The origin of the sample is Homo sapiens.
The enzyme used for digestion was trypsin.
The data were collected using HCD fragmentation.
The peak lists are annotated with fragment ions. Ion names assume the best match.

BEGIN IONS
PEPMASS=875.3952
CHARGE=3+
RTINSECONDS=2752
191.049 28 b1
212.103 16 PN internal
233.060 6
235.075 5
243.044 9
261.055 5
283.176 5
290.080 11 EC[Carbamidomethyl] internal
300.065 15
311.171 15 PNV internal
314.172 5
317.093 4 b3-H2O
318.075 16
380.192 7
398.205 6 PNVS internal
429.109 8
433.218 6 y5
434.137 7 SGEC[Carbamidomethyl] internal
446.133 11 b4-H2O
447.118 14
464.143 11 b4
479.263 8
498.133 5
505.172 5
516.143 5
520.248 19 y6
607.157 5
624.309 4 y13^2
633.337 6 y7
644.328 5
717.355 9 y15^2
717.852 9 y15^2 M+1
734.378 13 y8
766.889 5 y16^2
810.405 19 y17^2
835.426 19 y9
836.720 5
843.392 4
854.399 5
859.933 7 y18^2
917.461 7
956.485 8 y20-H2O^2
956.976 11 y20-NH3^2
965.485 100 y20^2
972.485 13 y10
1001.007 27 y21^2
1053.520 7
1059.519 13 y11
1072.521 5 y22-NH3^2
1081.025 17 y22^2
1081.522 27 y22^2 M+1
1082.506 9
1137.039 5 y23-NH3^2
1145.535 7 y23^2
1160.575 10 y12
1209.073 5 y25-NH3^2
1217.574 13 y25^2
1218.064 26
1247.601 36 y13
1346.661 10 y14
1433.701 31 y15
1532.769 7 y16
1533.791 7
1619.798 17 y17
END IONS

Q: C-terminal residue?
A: Arginine [R].

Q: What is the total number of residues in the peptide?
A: 26 amino acid residues.

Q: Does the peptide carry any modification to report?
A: Affirmative: carbamylation on the N-terminus, oxidation on M1 and carbamidomethylation on C5.

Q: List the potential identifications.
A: {"[Carbamyl]-M[Oxidation]SGEC[Carbamidomethyl]APNVSVSVSTSHTTISGGGSR": 0.99}

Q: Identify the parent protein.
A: Keratin, type II cytoskeletal 1 (KRT1, P04264), residues 493 to 518.

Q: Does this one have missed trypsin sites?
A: None were missed.

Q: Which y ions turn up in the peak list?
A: y5, y6, y7, y8, y9, y10, y11, y12, y13, y14, y15, y16, y17, y18, y20, y21, y22, y23 and y25.

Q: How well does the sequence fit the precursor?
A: Theory gives m/z 875.3940; the error is then +1.3 ppm.